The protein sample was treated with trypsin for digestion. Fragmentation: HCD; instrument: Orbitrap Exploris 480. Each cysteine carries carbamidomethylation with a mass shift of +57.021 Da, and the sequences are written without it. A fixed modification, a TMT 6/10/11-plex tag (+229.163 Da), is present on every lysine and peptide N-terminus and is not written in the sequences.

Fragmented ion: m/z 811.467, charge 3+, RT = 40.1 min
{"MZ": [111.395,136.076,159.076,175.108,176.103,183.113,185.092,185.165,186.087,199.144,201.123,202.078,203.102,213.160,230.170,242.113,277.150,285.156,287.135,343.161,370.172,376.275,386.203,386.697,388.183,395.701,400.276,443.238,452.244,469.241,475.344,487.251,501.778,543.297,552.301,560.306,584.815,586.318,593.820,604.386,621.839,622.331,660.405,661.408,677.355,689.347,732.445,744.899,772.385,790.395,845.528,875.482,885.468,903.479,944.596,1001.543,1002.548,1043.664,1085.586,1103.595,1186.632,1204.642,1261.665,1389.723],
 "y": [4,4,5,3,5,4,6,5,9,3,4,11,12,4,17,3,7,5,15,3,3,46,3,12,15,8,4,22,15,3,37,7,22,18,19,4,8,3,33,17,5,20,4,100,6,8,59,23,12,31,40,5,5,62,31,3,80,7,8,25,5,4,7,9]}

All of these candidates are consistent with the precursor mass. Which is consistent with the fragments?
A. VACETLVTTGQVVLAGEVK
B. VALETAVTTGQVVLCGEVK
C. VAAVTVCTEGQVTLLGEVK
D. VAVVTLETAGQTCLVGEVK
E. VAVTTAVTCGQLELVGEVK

Chosen: A (VACETLVTTGQVVLAGEVK). Totals of matched b and y ions: 18 for A, 5 for B, 5 for C, 5 for D and 5 for E.

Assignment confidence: 0.99
Explained peaks:
* 661.408 = y4
* 1002.548 = b7
* 903.479 = b6
* 732.445 = y5
* 376.275 = y1
* 845.528 = y6
* 475.344 = y2
* 790.395 = b5
* 944.596 = y7
* 1103.595 = b8
* 604.386 = y3
* 230.170 = tag ion
* 388.183 = internal-TTGQ
* 287.135 = internal-TGQ
* 772.385 = b5-H2O
* 203.102 = internal-TT
* 1389.723 = b11
* 186.087 = internal-GQ
* 1085.586 = b8-H2O
* 689.347 = b4
* 1043.664 = y8
* 1261.665 = b10
* 185.092 = internal-TT-H2O
* 885.468 = b6-H2O
* 875.482 = a6
* 1186.632 = b9-H2O
* 285.156 = internal-GQV
* 185.165 = internal-LV-CO
* 159.076 = internal-TG
* 1204.642 = b9
* 183.113 = internal-VT-H2O
* 213.160 = internal-LV
* 400.276 = b2
* 560.306 = b3
* 201.123 = internal-VT
* 386.203 = internal-TGQV
* 175.108 = internal-TT-CO
* 199.144 = internal-VV